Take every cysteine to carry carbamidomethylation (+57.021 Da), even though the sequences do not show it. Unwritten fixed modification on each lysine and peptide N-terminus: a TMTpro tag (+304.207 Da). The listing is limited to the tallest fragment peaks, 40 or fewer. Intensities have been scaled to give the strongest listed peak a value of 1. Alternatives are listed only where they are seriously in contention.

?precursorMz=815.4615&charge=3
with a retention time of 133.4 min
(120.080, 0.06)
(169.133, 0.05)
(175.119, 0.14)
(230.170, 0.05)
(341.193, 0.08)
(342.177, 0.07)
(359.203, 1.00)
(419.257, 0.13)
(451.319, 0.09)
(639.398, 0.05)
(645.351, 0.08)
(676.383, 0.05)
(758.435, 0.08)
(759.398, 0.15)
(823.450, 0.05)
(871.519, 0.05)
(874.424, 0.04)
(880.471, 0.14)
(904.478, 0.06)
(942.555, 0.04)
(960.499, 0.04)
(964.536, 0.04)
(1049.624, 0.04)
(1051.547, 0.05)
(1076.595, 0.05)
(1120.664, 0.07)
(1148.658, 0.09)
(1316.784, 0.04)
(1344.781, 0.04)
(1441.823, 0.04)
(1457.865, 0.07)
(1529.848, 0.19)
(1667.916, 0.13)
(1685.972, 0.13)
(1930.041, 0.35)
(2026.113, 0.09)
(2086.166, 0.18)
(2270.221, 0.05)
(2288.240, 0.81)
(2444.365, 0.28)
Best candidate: unassigned

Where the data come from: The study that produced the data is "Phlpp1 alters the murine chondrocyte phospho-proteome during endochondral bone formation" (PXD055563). Organism of origin: Mus musculus. The digestion used trypsin. MS instrument: Orbitrap Fusion Lumos.